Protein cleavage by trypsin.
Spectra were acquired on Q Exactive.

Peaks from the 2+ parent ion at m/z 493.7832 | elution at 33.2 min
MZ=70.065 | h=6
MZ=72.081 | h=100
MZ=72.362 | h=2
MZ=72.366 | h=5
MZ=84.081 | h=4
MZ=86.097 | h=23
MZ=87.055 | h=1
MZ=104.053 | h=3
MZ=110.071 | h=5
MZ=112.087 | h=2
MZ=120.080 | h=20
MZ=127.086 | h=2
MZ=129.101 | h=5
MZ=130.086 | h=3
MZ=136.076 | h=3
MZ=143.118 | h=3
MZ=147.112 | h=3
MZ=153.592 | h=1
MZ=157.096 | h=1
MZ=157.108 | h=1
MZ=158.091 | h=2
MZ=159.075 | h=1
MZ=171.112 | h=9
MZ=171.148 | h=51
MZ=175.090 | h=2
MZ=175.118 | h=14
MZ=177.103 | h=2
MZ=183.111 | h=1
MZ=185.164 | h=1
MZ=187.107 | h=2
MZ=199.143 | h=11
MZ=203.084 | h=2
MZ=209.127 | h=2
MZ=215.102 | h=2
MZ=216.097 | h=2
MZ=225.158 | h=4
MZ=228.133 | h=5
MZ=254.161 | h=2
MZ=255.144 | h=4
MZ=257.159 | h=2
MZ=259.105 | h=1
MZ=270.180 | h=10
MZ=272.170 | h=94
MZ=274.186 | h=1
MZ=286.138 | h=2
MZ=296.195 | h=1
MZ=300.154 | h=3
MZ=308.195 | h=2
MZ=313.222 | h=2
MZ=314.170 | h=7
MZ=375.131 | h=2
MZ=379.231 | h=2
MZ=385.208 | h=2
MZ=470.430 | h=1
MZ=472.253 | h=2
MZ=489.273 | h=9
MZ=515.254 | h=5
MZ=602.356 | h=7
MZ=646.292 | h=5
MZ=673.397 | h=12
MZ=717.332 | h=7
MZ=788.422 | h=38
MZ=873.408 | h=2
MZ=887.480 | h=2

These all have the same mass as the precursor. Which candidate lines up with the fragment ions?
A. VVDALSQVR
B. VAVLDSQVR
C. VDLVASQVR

VVDALSQVR, option A. Number of matched b and y ions: 9 for A, 6 for B and 5 for C.

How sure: almost certain
Identified fragments:
y1 +R 175.118
y2 +V 274.186
y4 +SQ 489.273
y5 +L 602.356
y6 +A 673.397
y7 +D 788.422
b2 +VV 199.143
b3 +D 314.170
b4 +A 385.208
y1-H2O 157.108
y1-NH3 158.091
y2-NH3 257.159
y4-NH3 472.253
a2 171.148
int. VD-CO 187.107
int. VD 215.102
int. SQ 216.097
int. QV 228.133
int. VDA 286.138
int. DAL 300.154
V immonium 72.081
L/I immonium 86.097
R-NH3 immonium 112.087
Looks chimeric with: LGVAMGADPR, charge 2, m/z 493.76; its peaks: b2 171.112, b3 270.180, y2 272.170, y5 515.254, y6 646.292, y7 717.332